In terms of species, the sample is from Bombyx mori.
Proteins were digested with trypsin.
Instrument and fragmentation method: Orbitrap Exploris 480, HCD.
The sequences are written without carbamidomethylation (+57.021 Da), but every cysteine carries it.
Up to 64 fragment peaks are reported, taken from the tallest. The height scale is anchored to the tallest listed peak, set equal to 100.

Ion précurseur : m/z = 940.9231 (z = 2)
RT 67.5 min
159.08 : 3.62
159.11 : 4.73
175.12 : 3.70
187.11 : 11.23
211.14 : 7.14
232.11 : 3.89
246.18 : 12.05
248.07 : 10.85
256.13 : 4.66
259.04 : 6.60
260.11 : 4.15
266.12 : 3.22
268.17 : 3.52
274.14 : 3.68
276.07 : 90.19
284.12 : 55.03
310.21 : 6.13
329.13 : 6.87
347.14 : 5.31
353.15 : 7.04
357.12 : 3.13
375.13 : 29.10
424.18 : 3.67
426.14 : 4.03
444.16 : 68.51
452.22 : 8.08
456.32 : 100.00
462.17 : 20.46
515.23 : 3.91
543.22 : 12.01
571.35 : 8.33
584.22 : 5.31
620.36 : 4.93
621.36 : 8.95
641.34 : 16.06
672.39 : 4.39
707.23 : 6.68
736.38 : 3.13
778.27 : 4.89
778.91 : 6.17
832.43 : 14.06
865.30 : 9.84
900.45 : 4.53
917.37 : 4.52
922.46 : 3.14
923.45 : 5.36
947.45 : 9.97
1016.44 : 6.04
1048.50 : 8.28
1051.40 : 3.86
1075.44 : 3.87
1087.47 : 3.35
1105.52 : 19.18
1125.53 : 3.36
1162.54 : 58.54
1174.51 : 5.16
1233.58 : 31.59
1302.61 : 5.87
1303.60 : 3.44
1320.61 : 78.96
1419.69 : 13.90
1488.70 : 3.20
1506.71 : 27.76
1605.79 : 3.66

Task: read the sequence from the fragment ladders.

Precursor m/z = 940.9231, charge = 2+, neutral mass = 1879.832 Da.

From a start of water plus a proton (19.018), the y ions read from the C-terminal end:
y2 246.18: +227.16 = a gap consistent with K + V
y4 456.32: +210.14 = a gap consistent with L/I + P
y5 571.35: +115.03 = D
y6 672.39: +101.04 = T
y7 832.43: +160.04 = C(+57.02)
y8 947.45: +115.02 = D
y9 1048.50: +101.05 = T
y10 1105.52: +57.02 = G
y11 1162.54: +57.02 = G
y12 1233.58: +71.04 = A
y13 1320.61: +87.03 = S
y14 1419.69: +99.08 = V
y15 1506.71: +87.02 = S
y16 1605.79: +99.08 = V
Whole peptide (MH+) minus the last y ion: 275.05 = a gap consistent with C(+57.02) + D

Take a proton (1.007) as the start and read the b series from the N-terminus:
b2 276.07: +275.06 = a gap consistent with C(+57.02) + D
b3 375.13: +99.06 = V
b4 462.17: +87.04 = S

The steps fix {275.06}VSVSAGGTDCTD{210.14}{227.16}, where a mass stands for residues that they leave open.

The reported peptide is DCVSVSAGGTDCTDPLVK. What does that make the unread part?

275.06 = DC(cam) (calculated 275.058)
210.14 = PL (calculated 210.137)
227.16 = VK (calculated 227.163)
Total: 1879.829 Da calculated, 1879.832 Da from the precursor.

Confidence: 99%
Marked peaks:
m/z 159.08: internal SA
m/z 159.11: internal VS-CO
m/z 187.11: internal VS
m/z 211.14: internal PL
m/z 232.11: internal CV-CO
m/z 246.18: y2+
m/z 248.07: a2+
m/z 256.13: internal SVS-H2O
m/z 260.11: internal CV
m/z 274.14: internal SVS
m/z 276.07: b2+
m/z 310.21: internal PLV
m/z 347.14: a3+
m/z 357.12: b3-H2O+
m/z 375.13: b3+
m/z 444.16: b4-H2O+
m/z 456.32: y4+
m/z 462.17: b4+
m/z 543.22: b5-H2O+
m/z 571.35: y5+
m/z 672.39: y6+
m/z 832.43: y7+
m/z 947.45: y8+
m/z 1048.50: y9+
m/z 1105.52: y10+
m/z 1162.54: y11+
m/z 1233.58: y12+
m/z 1302.61: y13-H2O+
m/z 1320.61: y13+
m/z 1419.69: y14+
m/z 1488.70: y15-H2O+
m/z 1506.71: y15+
m/z 1605.79: y16+